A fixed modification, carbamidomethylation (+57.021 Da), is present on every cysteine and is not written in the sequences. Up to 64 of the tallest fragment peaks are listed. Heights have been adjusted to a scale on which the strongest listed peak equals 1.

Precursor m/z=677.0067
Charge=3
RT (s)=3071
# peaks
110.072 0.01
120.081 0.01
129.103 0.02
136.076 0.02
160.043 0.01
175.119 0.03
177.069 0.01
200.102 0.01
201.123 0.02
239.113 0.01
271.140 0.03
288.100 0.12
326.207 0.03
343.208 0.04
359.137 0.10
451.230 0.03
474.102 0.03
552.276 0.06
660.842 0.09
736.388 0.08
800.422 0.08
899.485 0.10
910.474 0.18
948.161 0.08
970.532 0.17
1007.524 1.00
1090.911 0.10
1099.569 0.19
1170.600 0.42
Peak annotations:
| m/z | ion |
|---|---|
| 1170.600 | y11 |
| 1099.569 | y10 |
| 970.532 | y9 |
| 899.485 | y8 |
| 800.422 | y7 |
| 343.208 | y3 |
| 271.140 | b3 |
| 175.119 | y1 |
Suggested sequence: AAQAAMESVAEAVEEAKPAR
Confidence: 90%
Runners-up: n/a
Formula: C84H141N25O31S; Theoretical neutral mass: 2027.9946 Da; Error: +1.8 ppm; Bond coverage: 8 of 19; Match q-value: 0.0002; Protein match: Methyl-accepting transducer domain-containing protein (CHLRE_07g334900v5, A0A2K3DK43); Position in protein: 772-791; Taxon: Chlamydomonas reinhardtii; Stretches of unproven order: A1-Q3, A4-V9, E14-K17, P18-A19

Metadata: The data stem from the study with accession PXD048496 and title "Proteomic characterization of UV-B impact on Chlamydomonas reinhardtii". The sample was prepared from Chlamydomonas reinhardtii. Experimental condition: material: cells, membrane-enriched pellet; treatment: UV-B; time: 16 h; medium: High Salt Medium. The peptides result from digestion with trypsin. Recorded on Q Exactive HF.